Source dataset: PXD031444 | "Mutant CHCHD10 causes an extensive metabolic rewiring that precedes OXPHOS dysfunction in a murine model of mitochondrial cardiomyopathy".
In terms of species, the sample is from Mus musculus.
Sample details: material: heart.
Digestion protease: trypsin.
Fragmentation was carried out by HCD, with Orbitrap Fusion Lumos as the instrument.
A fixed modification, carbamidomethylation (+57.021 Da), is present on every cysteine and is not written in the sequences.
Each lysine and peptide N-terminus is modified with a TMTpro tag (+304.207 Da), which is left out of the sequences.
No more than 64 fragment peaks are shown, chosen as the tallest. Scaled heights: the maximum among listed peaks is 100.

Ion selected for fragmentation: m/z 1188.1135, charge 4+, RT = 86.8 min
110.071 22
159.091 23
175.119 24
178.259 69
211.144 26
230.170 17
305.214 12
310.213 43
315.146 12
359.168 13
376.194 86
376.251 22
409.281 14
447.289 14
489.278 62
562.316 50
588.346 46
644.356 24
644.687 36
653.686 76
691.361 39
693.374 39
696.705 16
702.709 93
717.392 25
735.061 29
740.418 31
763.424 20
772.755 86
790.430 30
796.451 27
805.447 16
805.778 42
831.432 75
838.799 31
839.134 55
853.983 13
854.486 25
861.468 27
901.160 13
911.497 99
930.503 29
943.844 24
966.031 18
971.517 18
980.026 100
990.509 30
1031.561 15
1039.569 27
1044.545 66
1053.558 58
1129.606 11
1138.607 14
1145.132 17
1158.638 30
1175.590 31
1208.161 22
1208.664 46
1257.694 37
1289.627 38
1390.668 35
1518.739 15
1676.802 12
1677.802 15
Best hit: AADEVAEGKLNDHFPLVVWQTGSGTQTNMNVNEVISNR
Match confidence: confident, 99%
Mods: only the fixed ones
Share of listed intensity explained: 82%
Backbone bonds with an ion: 29 of 37
Source protein: Fumarate hydratase, mitochondrial (Fh, P97807)
Taxon: Mus musculus
Residues whose order the peaks leave open: G8-K9, L10-N11, W19-S23, G24-T25, S36-N37
Assigned peaks:
mz,ion
110.071,imm H
159.091,imm W
175.119,y1+
211.144,int. PL
305.214,tag ion
310.213,int. PLV
315.146,int. WQ
359.168,y3-NH3+
376.194,y3+
376.251,b1+
409.281,int. PLVV
447.289,b2+
489.278,y4+
562.316,b3+
588.346,y5+
653.686,b13+++
691.361,b4+
702.709,b14+++
717.392,y6+
735.061,b15+++
740.418,b9++
772.755,b16+++
790.430,b5+
805.778,b17+++
831.432,y7+
838.799,b18+++
839.134,b18+++ isotope
853.983,b11++
854.486,b11++ isotope
861.468,b6+
911.497,b12++
930.503,y8+
971.517,b13-NH3++
980.026,b13++
990.509,b7+
1044.545,y9+
1053.558,b14++
1158.638,b16++
1175.590,y10+
1208.161,b17++
1208.664,b17++ isotope
1257.694,b18++
1289.627,y11+
1390.668,y12+
1518.739,y13+
1676.802,y15+
1677.802,y15+ isotope